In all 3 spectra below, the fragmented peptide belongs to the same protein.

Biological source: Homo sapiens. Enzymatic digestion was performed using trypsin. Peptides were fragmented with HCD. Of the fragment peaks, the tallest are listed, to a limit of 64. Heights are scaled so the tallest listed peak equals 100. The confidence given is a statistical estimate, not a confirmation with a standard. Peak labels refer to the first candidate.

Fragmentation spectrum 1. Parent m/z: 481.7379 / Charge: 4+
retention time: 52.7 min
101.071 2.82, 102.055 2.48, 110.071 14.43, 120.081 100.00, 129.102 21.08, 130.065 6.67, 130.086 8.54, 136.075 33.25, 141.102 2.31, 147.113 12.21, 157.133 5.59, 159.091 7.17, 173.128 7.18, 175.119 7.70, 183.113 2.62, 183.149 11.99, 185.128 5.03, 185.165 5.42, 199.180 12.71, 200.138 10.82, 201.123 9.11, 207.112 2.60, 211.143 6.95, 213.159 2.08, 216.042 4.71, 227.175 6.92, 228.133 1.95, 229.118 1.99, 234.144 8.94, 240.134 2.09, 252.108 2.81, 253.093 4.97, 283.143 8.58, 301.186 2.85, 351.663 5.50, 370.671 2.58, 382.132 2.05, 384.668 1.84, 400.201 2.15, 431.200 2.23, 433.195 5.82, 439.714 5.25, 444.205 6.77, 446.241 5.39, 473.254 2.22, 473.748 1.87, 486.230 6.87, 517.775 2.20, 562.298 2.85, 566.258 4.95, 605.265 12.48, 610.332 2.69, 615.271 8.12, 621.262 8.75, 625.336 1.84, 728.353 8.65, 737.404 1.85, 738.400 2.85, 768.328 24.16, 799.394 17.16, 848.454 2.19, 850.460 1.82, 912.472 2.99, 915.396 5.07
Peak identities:
- 147.113: y1 +K
- 234.144: y2 +S
- 486.230: y4 +HD
- 615.271: y5 +E
- 728.353: y6 +L
- 799.394: y7 +A
- 400.201: y7++
- 912.472: y8 +I
- 768.328: b6
- 384.668: b6++
- 915.396: b7 +F
- 129.102: y1-H2O
- 130.086: y1-NH3
- 283.143: a2
- 157.133: internal-IA-CO
- 183.149: internal-PI-CO
- 185.128: internal-IA
- 211.143: internal-PI
- 253.093: internal-HD
- 382.132: internal-EHD
- 102.055: immonium E
- 110.071: immonium H
- 120.081: immonium F
- 136.075: immonium Y
Potential peptides:
* FYERGDFPIALEHDSK, confident

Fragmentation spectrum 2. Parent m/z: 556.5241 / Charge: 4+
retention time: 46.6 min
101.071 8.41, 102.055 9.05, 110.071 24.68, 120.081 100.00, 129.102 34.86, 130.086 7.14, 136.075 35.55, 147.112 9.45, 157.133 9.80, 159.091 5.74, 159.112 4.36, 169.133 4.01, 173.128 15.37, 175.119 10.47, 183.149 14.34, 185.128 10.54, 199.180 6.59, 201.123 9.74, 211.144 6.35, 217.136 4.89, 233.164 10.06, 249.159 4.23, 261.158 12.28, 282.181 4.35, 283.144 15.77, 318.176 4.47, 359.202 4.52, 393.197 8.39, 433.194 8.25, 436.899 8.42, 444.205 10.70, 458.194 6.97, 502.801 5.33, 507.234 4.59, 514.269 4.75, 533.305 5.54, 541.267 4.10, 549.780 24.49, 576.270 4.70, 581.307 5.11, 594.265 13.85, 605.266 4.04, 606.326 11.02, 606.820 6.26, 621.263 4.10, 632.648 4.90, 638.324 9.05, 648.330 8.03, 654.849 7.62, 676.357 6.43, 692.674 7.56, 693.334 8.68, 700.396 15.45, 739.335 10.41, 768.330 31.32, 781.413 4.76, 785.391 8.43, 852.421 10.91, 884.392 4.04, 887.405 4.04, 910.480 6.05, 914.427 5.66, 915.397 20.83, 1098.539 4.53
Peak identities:
- 147.112: y1 +K
- 261.158: y2 +N
- 318.176: y3 +G
- 533.305: y5 +SK
- 648.330: y6 +D
- 785.391: y7 +H
- 393.197: y7++
- 914.427: y8 +E
- 514.269: y9++ +L
- 1098.539: y10 +A
- 549.780: y10++
- 606.326: y11++ +I
- 654.849: y12++ +P
- 436.899: y12+++
- 638.324: y17+++
- 692.674: y18+++ +Y
- 768.330: b6
- 915.397: b7 +F
- 458.194: b7++
- 129.102: y1-H2O
- 130.086: y1-NH3
- 541.267: y10-NH3++
- 283.144: a2
- 887.405: a7
- 157.133: internal-IA-CO
- 183.149: internal-PI-CO
- 185.128: internal-IA
- 211.144: internal-PI
- 282.181: internal-PIA
- 102.055: immonium E
- 110.071: immonium H
- 120.081: immonium F
- 136.075: immonium Y
Potential peptides:
* FYERGDFPIALEHDSKGNK, confident

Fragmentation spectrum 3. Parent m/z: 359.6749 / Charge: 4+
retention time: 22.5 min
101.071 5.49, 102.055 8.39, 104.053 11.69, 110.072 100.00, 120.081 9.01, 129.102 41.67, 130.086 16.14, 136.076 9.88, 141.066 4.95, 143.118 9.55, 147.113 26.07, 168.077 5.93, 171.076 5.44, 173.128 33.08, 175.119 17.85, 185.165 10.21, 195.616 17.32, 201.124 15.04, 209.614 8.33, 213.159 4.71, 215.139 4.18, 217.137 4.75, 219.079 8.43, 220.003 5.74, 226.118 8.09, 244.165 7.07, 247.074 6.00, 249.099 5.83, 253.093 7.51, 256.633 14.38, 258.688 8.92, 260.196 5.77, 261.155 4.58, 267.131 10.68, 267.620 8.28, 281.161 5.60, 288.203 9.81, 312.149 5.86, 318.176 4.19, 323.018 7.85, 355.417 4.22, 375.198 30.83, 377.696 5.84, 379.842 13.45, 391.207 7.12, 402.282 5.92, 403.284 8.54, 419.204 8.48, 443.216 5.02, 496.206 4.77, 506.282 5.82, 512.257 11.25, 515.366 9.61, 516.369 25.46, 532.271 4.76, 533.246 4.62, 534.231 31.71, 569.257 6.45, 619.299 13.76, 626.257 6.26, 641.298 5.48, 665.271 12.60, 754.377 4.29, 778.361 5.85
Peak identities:
- 147.113: y1 +K
- 261.155: y2 +N
- 318.176: y3 +G
- 375.198: y4 +G
- 512.257: y5 +H
- 256.633: y5++
- 641.298: y6 +E
- 754.377: y7 +L
- 377.696: y7++
- 443.216: y8++ +M
- 569.257: y10++ +HD
- 379.842: y10+++
- 129.102: y1-H2O
- 130.086: y1-NH3
- 312.149: y6-H2O++
- 168.077: b2-H2O
- 281.161: b3-H2O
- 419.204: b4-NH3
- 209.614: b4-H2O++
- 533.246: b5-H2O
- 534.231: b5-NH3
- 267.620: b5-NH3++
- 665.271: b6-NH3
- 778.361: b7-NH3
- 101.071: a1
- 355.417: prec-NH3++++
- 219.079: internal-DM-CO
- 247.074: internal-DM
- 253.093: internal-HD
- 102.055: immonium E
- 104.053: immonium M
- 110.072: immonium H
Potential peptides:
* QGIHDMLEHGGNK, confident

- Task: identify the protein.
  Parkin coregulated gene protein (PACRG, Q96M98).

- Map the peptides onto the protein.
  FYERGDFPIALEHDSK (75-90), FYERGDFPIALEHDSKGNK (75-93), QGIHDMLEHGGNK (129-141).

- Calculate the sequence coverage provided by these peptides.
  32 of 296 residues (11%).